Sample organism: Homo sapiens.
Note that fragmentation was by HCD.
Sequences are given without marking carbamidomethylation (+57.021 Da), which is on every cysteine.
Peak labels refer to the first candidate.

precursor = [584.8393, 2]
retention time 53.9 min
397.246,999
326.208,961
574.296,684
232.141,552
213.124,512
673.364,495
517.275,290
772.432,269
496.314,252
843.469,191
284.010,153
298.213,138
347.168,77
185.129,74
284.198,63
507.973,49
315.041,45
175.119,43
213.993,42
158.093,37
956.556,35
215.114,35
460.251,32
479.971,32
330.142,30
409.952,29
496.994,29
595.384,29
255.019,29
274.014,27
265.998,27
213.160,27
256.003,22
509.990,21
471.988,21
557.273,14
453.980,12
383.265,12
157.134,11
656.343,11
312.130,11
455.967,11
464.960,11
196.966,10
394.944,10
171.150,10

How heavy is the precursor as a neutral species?
That works out to 1167.664 Da: (m/z − 1.00728) × 2.

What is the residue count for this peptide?
The peptide is 12 residues long.

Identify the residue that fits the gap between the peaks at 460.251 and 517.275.
Taking the difference yields 57.024, in agreement with glycine (G), residue mass 57.021.

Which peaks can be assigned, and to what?
mz,ion
158.093,y1-NH3
175.119,y1
185.129,a2
213.124,b2
213.160,int(VL)
215.114,y2-NH3
232.141,y2
284.198,int(VLA)
298.213,a3
326.208,b3
330.142,y3-NH3
347.168,y3
383.265,int(VLAV)
397.246,b4
460.251,y4
496.314,b5
517.275,y5
557.273,y6-NH3
574.296,y6
595.384,b6
656.343,y7-NH3
673.364,y7
772.432,y8
843.469,y9
956.556,y10

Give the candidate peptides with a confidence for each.
  (+42.01)-AVLAVVGGIDGR	0.99